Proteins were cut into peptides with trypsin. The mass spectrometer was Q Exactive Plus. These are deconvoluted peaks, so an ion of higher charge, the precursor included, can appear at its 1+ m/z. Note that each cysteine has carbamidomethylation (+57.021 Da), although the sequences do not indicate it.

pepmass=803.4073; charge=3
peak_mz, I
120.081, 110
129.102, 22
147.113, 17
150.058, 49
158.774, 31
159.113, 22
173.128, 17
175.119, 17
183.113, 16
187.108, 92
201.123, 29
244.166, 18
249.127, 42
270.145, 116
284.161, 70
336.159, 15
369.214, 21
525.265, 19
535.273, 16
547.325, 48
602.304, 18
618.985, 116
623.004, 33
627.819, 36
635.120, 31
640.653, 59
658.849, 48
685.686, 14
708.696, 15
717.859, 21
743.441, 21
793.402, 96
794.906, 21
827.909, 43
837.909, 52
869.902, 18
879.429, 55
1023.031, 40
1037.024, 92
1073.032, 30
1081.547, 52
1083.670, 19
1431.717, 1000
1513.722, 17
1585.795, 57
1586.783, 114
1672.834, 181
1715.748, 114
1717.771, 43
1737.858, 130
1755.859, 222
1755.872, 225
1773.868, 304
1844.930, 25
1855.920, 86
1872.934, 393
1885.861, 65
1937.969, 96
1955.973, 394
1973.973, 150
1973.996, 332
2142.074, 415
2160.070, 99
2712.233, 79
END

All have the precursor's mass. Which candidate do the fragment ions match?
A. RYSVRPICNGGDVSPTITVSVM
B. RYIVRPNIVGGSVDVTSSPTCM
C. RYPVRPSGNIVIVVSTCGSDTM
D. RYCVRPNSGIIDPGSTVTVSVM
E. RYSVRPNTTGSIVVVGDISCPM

The answer is D. b and y ions matched to peaks: 8 for A, 1 for B, 1 for C, 14 for D and 2 for E.

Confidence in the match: near certain
Matched peaks: 150.058 -> y1, 159.113 -> int. VS-28, 173.128 -> int. TV-28, 183.113 -> int. TV-18, 187.108 -> int. VS, 201.123 -> int. TV, 249.127 -> y2, 336.159 -> y3, 602.304 -> b10(2+), 658.849 -> b11(2+), 793.402 -> b14(2+), 827.909 -> b15-18(2+), 1037.024 -> b19(2+), 1431.717 -> b12, 1585.795 -> b14, 1672.834 -> b15, 1755.859 -> b16-18, 1773.868 -> b16, 1855.920 -> b17-17, 1872.934 -> b17, 1955.973 -> b18-18, 1973.996 -> b18, 2142.074 -> b20-18, 2160.070 -> b20